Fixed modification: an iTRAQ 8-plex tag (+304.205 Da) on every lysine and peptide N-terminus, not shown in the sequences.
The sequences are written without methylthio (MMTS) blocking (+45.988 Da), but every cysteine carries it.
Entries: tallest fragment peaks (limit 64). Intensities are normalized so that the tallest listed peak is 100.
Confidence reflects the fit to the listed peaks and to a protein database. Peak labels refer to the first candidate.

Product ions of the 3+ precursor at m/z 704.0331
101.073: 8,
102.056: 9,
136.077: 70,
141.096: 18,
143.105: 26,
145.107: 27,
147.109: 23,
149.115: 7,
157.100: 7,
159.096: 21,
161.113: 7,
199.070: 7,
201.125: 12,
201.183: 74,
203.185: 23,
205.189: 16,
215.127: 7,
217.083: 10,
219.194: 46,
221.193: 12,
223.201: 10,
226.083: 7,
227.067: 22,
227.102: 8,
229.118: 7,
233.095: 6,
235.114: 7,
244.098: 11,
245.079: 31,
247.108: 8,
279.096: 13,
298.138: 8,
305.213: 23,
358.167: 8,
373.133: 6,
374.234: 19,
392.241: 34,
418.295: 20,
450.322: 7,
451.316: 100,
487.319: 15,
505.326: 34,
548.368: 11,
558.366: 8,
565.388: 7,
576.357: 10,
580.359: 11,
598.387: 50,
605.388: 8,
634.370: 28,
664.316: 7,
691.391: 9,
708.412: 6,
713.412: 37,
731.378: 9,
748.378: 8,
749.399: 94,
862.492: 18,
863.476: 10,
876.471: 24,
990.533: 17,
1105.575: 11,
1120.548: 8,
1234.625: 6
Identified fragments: 451.316 = y1 +K, 598.387 = y2 +F, 713.412 = y3 +D, 876.471 = y4 +Y, 1120.548 = y6 +DE, 392.241 = b1 +S, 505.326 = b2 +L, 634.370 = b3 +E, 749.399 = b4 +D, 862.492 = b5 +L, 990.533 = b6 +Q, 1105.575 = b7 +D, 1234.625 = b8 +E, 487.319 = b2-H2O, 731.378 = b4-H2O, 201.125 = DL-CO internal, 217.083 = ED-CO internal, 227.067 = ED-H2O internal, 229.118 = DL internal, 245.079 = ED internal, 279.096 = YD internal, 373.133 = QDE internal, 102.056 = E immonium, 136.077 = Y immonium, 305.213 = intact tag
Putative peptide: SLEDLQDEYDFK (confidence 99%)
Modifications: only the fixed ones | Formula: C80[13C]14H144N20[15N]2O32 | Precursor error: +2.2 ppm | From protein: Signal transducer and activator of transcription 1-alpha/beta (STAT1, P42224) | Protein positions: 162-173 | Species: Homo sapiens | Order taken from the database: none

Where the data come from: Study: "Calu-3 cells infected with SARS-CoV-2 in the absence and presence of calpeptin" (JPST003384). Species sampled: Homo sapiens. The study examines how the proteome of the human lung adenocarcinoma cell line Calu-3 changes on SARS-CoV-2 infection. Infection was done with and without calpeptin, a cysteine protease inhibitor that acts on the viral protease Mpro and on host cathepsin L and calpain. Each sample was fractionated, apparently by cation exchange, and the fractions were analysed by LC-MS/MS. The sample: strain: Calu-3; material: cells. Digestion was done with trypsin. Tandem mass spectra were obtained on TripleTOF 5600.